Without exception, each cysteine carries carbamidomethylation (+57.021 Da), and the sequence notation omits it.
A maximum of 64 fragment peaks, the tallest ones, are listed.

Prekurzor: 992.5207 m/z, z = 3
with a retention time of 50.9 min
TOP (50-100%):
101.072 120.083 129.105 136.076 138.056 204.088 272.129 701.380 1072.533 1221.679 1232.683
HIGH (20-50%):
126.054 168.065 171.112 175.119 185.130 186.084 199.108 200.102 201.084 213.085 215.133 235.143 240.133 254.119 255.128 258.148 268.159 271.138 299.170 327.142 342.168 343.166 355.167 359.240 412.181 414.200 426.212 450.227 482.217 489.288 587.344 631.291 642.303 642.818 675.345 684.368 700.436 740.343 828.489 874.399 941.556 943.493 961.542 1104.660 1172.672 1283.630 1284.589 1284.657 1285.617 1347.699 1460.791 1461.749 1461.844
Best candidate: VAQAAEAALTAFNEKNNGAYLQLVEIAR
ID confidence: very likely
Mass error: -3.7 ppm
Intensity explained: 26%
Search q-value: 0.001
Protein: Alpha-2-HS-glycoprotein (AHSG, P80191)
Protein positions: 157-184
Taxon: Oryctolagus cuniculus
Neutral mass: 2974.540 Da
Interpreted peaks: 136.076 (immonium Y) | 1232.683 (y11) | 120.083 (immonium F) | 101.072 (immonium Q) | 171.112 (b2) | 175.119 (y1) | 1460.791 (y13) | 271.138 (int(AQA)) | 359.240 (y3) | 299.170 (b3) | 828.489 (y7) | 1104.660 (y9) | 587.344 (y5) | 700.436 (y6)

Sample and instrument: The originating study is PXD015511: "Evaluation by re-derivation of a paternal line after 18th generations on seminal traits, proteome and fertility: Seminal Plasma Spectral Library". organism=Oryctolagus cuniculus. Sample conditions: strain: paternal line R; material: seminal plasma; extract: 1D SDS-PAGE gel slices, in-gel trypsin digest. For digestion, trypsin was used. Instrument | TripleTOF 5600.